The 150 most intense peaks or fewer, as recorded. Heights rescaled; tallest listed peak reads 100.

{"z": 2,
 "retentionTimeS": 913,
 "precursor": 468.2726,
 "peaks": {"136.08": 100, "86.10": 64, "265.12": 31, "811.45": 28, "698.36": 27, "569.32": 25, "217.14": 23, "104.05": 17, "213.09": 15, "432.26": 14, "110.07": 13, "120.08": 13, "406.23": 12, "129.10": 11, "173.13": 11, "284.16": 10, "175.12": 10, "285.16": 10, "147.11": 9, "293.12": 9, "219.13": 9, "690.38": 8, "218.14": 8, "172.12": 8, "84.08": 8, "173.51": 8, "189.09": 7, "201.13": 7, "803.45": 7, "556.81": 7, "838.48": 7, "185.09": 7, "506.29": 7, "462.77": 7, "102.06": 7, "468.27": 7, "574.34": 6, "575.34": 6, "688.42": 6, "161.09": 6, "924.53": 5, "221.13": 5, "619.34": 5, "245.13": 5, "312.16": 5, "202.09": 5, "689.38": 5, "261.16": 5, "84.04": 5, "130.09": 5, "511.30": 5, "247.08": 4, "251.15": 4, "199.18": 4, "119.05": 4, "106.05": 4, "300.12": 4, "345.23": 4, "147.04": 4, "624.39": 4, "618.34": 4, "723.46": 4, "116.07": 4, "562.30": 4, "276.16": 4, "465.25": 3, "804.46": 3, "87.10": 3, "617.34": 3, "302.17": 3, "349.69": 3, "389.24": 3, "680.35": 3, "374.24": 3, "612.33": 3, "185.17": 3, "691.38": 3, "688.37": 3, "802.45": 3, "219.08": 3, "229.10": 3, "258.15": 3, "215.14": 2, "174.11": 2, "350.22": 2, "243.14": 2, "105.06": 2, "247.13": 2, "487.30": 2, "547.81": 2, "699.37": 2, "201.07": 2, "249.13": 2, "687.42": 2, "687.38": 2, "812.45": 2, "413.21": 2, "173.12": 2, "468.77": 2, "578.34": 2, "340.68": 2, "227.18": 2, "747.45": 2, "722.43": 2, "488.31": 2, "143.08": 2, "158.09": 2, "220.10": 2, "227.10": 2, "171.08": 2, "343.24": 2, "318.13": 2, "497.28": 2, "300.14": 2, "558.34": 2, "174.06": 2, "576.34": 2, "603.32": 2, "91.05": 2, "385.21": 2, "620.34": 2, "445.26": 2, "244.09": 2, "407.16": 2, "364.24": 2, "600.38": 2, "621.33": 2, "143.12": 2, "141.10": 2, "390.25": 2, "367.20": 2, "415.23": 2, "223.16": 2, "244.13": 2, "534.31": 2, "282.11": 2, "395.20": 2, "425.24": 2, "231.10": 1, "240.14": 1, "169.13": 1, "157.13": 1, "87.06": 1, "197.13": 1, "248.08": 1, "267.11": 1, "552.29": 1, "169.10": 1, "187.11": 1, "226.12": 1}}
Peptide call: PDVLHLNK
Confidence: 0.95
Precursor error: +7.5 ppm
Cleavages seen: 7 of 7
Protein match: Protease B inhibitor 2 (PBI2, P0CT04)
Protein positions: 47-54
Specificity: one end was not made by the enzyme
Ion assignments: 84.08 -> imm K-NH3, 86.10 -> imm L/I, 87.06 -> imm N, 87.10 -> imm L/I isotope, 110.07 -> imm H, 129.10 -> y1-H2O, 130.09 -> y1-NH3, 147.11 -> y1, 185.09 -> a2, 213.09 -> b2, 244.13 -> y2-NH3, 261.16 -> y2, 284.16 -> a3, 312.16 -> b3, 350.22 -> VLH internal, 364.24 -> LHL internal, 374.24 -> y3, 425.24 -> b4, 465.25 -> DVLH internal, 468.27 -> parent 2+, 468.77 -> parent 2+ isotope, 511.30 -> y4, 534.31 -> a5, 562.30 -> b5, 624.39 -> y5, 723.46 -> y6, 838.48 -> y7

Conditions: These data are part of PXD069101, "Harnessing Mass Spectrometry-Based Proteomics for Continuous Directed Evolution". Organism of origin: Saccharomyces cerevisiae. Yeast OrthoRep populations carrying the Arabidopsis methionine synthases AtMS1 or AtMS2 were continuously evolved under rising selenomethionine in methionine-free medium. Label-free untargeted proteomics compared evolved with unevolved (starter) populations of each enzyme to assess target enzyme abundance and host methionine metabolic adaptation. The sample: method: nano C18 LC, Orbitrap Fusion DDA, label-free. Proteins were subjected to digestion with trypsin. Fragmentation | HCD.